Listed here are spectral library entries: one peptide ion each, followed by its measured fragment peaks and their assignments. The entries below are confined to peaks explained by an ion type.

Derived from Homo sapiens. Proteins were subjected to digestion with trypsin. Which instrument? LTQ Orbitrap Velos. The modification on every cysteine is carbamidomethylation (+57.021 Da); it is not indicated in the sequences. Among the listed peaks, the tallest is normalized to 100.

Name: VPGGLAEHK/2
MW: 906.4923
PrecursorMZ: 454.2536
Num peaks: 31
70.07 100 immonium P
72.08 38 immonium V
84.08 15 immonium K-17
86.10 9 immonium L/I
102.06 1 immonium E
110.07 21 immonium H
127.09 8 internal PG-28
129.10 9 y1-18
130.09 6 y1-17
147.11 8 y1
155.08 11 internal PG
169.13 8 a2
185.13 5 internal LA
197.13 5 b2
212.10 9 internal PGG
266.16 14 y2-18
267.11 2 internal EH
284.17 20 y2
325.19 5 internal PGGL
356.19 1 y7^2
395.20 2 y3-18
395.71 4 y8-18^2
404.72 31 y8^2
413.21 1 y3
484.25 6 y4
525.27 7 internal PGGLAE
597.34 1 y5
654.36 7 y6
693.37 4 y7-18
711.38 26 y7
808.43 4 y8
Confidence in the match: high